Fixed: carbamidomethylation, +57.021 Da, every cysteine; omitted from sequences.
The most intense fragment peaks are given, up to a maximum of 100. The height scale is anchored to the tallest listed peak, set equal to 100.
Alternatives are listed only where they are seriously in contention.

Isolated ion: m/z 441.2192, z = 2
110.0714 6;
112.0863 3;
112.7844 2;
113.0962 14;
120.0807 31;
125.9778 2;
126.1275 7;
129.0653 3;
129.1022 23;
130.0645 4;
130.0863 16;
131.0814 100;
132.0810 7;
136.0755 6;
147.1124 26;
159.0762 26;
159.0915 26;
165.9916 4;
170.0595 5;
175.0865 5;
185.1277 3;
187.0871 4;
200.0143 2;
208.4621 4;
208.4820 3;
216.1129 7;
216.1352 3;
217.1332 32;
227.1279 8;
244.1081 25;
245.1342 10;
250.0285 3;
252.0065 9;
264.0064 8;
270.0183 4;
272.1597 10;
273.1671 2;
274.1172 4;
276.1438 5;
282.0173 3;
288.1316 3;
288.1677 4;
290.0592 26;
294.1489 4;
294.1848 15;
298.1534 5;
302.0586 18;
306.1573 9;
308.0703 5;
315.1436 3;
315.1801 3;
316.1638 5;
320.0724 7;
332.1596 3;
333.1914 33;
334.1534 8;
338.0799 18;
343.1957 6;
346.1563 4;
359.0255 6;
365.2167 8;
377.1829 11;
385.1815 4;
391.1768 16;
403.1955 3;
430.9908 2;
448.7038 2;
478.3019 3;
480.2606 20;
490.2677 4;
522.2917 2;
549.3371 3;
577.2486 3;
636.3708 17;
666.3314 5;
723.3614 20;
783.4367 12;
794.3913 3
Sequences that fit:
- SAGWFWK [almost certain]
Share of listed intensity explained: 45%
Bonds covered: 6 of 6
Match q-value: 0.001
Order taken from the database: none
Peaks accounted for:
| m/z | ion |
|---|---|
| 120.0807 | Imm-F |
| 129.1022 | y1-H2O |
| 130.0863 | y1-NH3 |
| 131.0814 | a2 |
| 147.1124 | y1 |
| 159.0762 | b2 |
| 159.0915 | Imm-W |
| 315.1436 | internal-AGW |
| 315.1801 | y2-H2O |
| 316.1638 | y2-NH3 |
| 333.1914 | y2 |
| 391.1768 | internal-GWF |
| 480.2606 | y3 |
| 666.3314 | y4 |
| 723.3614 | y5 |
| 794.3913 | y6 |

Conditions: Protease: trypsin. MS/MS on Q Exactive, fragmentation by HCD.